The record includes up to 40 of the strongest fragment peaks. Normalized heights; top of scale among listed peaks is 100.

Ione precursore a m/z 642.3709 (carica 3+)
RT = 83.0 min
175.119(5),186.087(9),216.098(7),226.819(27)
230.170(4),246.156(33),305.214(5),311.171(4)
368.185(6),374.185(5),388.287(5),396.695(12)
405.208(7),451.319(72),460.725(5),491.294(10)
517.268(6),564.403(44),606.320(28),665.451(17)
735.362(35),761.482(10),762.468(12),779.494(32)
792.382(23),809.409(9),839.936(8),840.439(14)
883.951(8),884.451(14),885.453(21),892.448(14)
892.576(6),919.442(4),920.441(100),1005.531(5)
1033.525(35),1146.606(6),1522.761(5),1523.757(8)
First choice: [+304.2071]-WDEGQLLNTLK[+304.2071] 0.99
PTMs: a TMTpro tag on the N-terminus and a TMTpro tag on K11
Molecular formula: C75[13C]14H143N17[15N]4O25
Calculated mass: 1924.0915 Da
Precursor error: -0.3 ppm
Intensity explained: 69%
Backbone bonds with an ion: 10 of 10
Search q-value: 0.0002
Observed mass: 1924.091 Da
Residues whose order the peaks leave open: none
Assigned peaks: 186.087 [GQ internal]; 216.098 [NT internal]; 305.214 [whole tag]; 451.319 [y1]; 491.294 [b1]; 564.403 [y2]; 606.320 [b2]; 665.451 [y3]; 735.362 [b3]; 761.482 [y4-H2O]; 762.468 [y4-NH3]; 779.494 [y4]; 792.382 [b4]; 892.448 [a5]; 892.576 [y5]; 920.441 [b5]; 1005.531 [a6]; 1033.525 [b6]; 1146.606 [b7]

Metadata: Digestion of the proteins employed trypsin. Instrument of acquisition: Orbitrap Fusion Lumos.